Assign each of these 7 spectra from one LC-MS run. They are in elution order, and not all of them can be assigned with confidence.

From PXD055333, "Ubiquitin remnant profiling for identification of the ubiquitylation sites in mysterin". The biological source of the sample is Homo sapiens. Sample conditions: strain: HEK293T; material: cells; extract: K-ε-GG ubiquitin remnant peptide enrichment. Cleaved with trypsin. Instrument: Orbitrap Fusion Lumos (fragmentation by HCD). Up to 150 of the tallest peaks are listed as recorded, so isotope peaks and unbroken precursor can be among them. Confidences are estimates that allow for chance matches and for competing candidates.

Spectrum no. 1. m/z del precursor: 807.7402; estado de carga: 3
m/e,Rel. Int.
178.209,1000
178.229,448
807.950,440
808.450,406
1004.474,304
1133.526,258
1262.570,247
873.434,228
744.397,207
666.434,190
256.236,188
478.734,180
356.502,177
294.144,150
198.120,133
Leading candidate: KTLK[GG]ATASSSAQEMEQQLAER (prob. 40%) or K[GG]TLKATASSSAQEMEQQLAER (prob. 20%)
Too few site-determining ions to place the modification firmly.
Explained peaks for the leading candidate: 744.397 y6, 873.434 y7, 1004.474 y8, 1133.526 y9

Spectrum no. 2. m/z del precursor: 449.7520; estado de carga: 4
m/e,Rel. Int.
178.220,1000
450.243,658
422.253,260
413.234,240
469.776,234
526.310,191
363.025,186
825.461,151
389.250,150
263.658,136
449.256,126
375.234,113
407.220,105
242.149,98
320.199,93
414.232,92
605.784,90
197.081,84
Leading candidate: QK[GG]MDKLLGELHTLR (prob. 45%) or QKMDK[GG]LLGELHTLR (prob. 45%)
Too few site-determining ions to place the modification firmly.
Explained peaks for the leading candidate: 263.658 y4++, 320.199 y5++, 389.250 y3, 413.234 y7++, 469.776 y8++, 526.310 y4, 825.461 y7

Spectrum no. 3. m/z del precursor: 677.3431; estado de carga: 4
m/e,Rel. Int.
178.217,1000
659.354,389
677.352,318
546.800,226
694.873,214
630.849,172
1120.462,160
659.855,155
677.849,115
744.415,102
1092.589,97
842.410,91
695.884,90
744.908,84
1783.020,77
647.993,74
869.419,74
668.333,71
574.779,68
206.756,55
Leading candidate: IFDLGSDNEEVVAGPAPAHAK[GG]EGLR (prob. 90%)
PTMs: a diglycine remnant of ubiquitin on K21 | Monoisotopic mass: 2705.3409 Da
Explained peaks: 546.800 y9++, 630.849 y11++, 659.354 y12++, 659.855 y12++ isotope, 694.873 y13++, 744.415 y14++, 1092.589 y9

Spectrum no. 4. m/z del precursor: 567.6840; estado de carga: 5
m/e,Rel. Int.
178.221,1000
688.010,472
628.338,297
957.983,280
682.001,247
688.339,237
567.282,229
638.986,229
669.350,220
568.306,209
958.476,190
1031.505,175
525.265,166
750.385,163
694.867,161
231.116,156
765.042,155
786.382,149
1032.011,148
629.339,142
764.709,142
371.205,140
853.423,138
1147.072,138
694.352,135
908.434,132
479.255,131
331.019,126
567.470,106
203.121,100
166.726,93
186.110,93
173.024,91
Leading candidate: LNESVMVFTK[GG]DQTEKEIDEIHSK (prob. 55%) or LNESVMVFTKDQTEK[GG]EIDEIHSK (prob. 5%)
Too few site-determining ions to place the modification firmly.
Explained peaks for the leading candidate: 371.205 y3, 525.265 b5-H2O, 638.986 y15+++, 688.010 y16+++, 688.339 y16+++ isotope, 764.709 y18+++, 765.042 y18+++ isotope, 786.382 y13++, 957.983 y15++, 958.476 y15++ isotope, 1031.505 y16++, 1032.011 y16++ isotope

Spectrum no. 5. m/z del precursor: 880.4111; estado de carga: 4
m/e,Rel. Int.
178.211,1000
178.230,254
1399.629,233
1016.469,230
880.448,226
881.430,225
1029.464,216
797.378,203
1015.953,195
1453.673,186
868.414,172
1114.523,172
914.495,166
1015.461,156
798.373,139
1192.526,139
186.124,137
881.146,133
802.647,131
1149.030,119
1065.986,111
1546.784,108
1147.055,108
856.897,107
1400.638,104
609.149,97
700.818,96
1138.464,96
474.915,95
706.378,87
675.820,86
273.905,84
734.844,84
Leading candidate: VTVVC[Carbamidomethyl]EPEDYVVVSTEMQSSESK[GG]DTSLETR (prob. 60%)
Explained peaks: 706.378 y6, 856.897 y14++, 1015.461 y17++, 1029.464 b9, 1114.523 y19++, 1192.526 b10, 1453.673 y12

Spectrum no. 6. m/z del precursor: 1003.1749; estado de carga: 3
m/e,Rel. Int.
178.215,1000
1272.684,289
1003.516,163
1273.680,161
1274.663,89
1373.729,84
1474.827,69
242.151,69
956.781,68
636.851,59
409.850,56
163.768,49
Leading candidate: LQSLDTSFLEQGDVTTPTSEQVEK[GG]LK (prob. 55%)
Explained peaks: 242.151 b2, 636.851 y10++, 1272.684 y10, 1273.680 y10 isotope, 1373.729 y11

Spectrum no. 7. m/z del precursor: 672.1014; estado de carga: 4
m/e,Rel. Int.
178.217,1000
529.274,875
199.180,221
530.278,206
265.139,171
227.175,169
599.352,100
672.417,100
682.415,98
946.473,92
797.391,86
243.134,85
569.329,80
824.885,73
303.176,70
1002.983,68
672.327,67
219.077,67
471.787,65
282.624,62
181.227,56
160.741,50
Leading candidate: ILLENVLK[GG]PLHFTYNSC[Carbamidomethyl]PEGAR (prob. 90%)
PTMs: a diglycine remnant of ubiquitin on K8 and carbamidomethylation on C17 | Monoisotopic mass: 2684.3745 Da
Explained peaks: 199.180 a2, 227.175 b2, 243.134 internal LE, 265.139 y5++, 303.176 y3, 529.274 y5, 530.278 y5 isotope, 599.352 b14+++, 682.415 b6, 824.885 y14++